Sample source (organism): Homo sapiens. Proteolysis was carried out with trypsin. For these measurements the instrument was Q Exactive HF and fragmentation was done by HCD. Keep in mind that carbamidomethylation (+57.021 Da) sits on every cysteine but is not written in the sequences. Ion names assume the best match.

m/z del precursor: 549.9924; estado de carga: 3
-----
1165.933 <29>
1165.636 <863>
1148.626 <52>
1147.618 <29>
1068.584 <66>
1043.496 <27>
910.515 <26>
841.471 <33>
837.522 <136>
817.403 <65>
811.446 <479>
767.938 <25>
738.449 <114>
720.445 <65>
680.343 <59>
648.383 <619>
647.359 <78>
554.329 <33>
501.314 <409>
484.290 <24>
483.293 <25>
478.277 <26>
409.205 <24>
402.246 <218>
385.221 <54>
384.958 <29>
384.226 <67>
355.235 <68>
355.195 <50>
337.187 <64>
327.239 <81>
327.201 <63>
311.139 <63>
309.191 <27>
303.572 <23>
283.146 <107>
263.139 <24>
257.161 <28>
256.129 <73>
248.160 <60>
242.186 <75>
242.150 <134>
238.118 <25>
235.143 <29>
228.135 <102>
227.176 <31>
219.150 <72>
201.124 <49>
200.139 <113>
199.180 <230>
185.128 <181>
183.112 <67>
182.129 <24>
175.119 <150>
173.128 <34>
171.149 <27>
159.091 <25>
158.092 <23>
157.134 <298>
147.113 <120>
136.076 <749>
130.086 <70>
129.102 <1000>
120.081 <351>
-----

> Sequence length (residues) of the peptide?
15 residues.

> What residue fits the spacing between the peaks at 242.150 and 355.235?
Subtraction gives 113.085, which matches the residue mass of leucine or isoleucine (L/I) (113.084).

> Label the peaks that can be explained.
175.119: y(1); 402.246: y(3); 501.314: y(4); 648.383: y(5); 811.446: y(6); 910.515: y(7); 1068.584: y(9); 1165.636: y(10); 767.938: y(14)++; 185.128: b(2); 242.150: b(3); 355.235: b(4); 738.449: b(8); 837.522: b(9); 158.092: y(1)-NH3; 257.161: y(2)-NH3; 385.221: y(3)-NH3; 484.290: y(4)-NH3; 1147.618: y(10)-H2O; 720.445: b(8)-H2O; 157.134: a(2); 327.239: a(4); 173.128: int(TV-CO); 183.112: int(TV-H2O); 200.139: int(VQ-CO); 201.124: int(TV); 228.135: int(VQ); 235.143: int(VY-CO); 238.118: int(PGT-H2O); 242.186: int(LK); 256.129: int(PGT); 263.139: int(VY); 283.146: int(YF-CO); 311.139: int(YF); 327.201: int(VQV); 355.195: int(PGTV); 384.226: int(KPGT); 120.081: immonium F; 136.076: immonium Y

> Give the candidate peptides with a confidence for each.
#1 LAGLKPGTVYFVQVR (confidence 0.99)

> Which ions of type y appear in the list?
y1, y3, y4, y5, y6, y7, y9, y10 and y14.

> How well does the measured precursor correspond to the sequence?
m/z calculated: 549.9909. Resulting error: +2.8 ppm.